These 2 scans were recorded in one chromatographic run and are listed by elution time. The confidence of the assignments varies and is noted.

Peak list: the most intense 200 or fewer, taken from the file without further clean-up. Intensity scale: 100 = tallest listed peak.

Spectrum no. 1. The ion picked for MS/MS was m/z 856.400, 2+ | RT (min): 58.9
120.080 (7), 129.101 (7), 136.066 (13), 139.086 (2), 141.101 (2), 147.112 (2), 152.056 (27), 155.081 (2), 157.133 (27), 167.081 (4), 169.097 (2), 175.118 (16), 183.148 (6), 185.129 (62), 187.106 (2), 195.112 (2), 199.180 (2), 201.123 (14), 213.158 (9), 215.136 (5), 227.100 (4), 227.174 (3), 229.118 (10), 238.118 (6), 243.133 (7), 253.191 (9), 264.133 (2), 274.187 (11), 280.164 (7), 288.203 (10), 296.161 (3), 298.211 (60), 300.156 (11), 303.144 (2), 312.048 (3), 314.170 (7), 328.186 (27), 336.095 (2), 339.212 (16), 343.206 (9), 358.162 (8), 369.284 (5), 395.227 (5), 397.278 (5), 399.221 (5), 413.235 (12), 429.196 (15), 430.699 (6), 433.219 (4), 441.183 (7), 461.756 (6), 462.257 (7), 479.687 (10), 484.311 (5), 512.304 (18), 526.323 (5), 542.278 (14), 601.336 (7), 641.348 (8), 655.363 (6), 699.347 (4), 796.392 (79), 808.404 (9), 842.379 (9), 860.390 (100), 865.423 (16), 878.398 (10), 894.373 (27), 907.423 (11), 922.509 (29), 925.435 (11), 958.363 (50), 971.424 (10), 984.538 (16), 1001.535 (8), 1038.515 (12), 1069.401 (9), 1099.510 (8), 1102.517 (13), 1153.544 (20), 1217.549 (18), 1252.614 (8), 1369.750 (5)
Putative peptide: AILVDLEPGTM(+15.99)DS(+79.97)VR
Probability correct: 99%
Other possibilities: n/a
Fragment matches: {"860.39": "y8-H3PO4", "185.13": "b2", "298.21": "b3", "958.36": "y8", "328.19": "internal-LVD", "157.13": "a2", "894.37": "y8-CH4SO", "1217.55": "y11-H3PO4", "512.30": "b5", "175.12": "y1", "1102.52": "y10-H3PO4", "274.19": "y2", "479.69": "y8²⁺", "343.21": "y3-H3PO4", "1069.40": "y9-H2O", "358.16": "internal-DLE", "441.18": "y3", "430.70": "y8-H3PO4²⁺", "369.28": "a4", "397.28": "b4", "484.31": "a5"}

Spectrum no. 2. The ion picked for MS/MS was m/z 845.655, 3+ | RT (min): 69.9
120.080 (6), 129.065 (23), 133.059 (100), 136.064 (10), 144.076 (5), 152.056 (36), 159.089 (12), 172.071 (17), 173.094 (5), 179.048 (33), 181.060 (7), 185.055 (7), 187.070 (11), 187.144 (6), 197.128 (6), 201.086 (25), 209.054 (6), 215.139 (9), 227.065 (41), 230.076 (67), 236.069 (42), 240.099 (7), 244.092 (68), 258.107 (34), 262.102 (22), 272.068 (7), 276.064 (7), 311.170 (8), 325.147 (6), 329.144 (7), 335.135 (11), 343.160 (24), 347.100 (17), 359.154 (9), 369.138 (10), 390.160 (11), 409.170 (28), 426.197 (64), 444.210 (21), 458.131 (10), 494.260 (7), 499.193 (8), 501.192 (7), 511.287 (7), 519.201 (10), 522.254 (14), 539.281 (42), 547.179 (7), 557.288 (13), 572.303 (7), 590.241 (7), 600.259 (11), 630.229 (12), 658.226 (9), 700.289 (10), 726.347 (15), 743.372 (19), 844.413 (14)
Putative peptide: DNLTLWTSDS(+79.97)AGEEC(+57.02)DAAEGAEN
Probability correct: 50%
Other possibilities: DNLTLWTS(+79.97)DSAGEEC(+57.02)DAAEGAEN (prob. 30%); DNLTLWT(+79.97)SDSAGEEC(+57.02)DAAEGAEN (prob. 10%)
Fragment matches (best match): {"133.06": "y1", "244.09": "y2-H2O", "230.08": "b2", "426.20": "b4-H2O", "539.28": "b5-H2O", "258.11": "internal-AGE", "201.09": "internal-AE", "343.16": "b3", "129.07": "internal-AG", "262.10": "y2", "444.21": "b4", "743.37": "b6", "347.10": "internal-C(+57.02)DA", "726.35": "b6-NH3", "557.29": "b5", "159.09": "imm. W", "390.16": "y4", "187.07": "internal-GE", "519.20": "y5", "215.14": "internal-LT", "240.10": "internal-AGE-H2O", "590.24": "y6", "501.19": "y5-H2O", "329.14": "internal-AAEG", "276.06": "internal-C(+57.02)D", "187.14": "internal-LT-CO", "325.15": "b3-H2O", "197.13": "internal-LT-H2O"}

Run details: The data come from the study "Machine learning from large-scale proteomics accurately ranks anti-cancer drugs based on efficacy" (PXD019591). Source organism: Homo sapiens. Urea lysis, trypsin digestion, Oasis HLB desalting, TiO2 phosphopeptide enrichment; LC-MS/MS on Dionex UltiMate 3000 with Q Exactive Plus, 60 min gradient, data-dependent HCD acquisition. Sample conditions: material: cancer cell line. Protease used: trypsin. Run on Q Exactive Plus.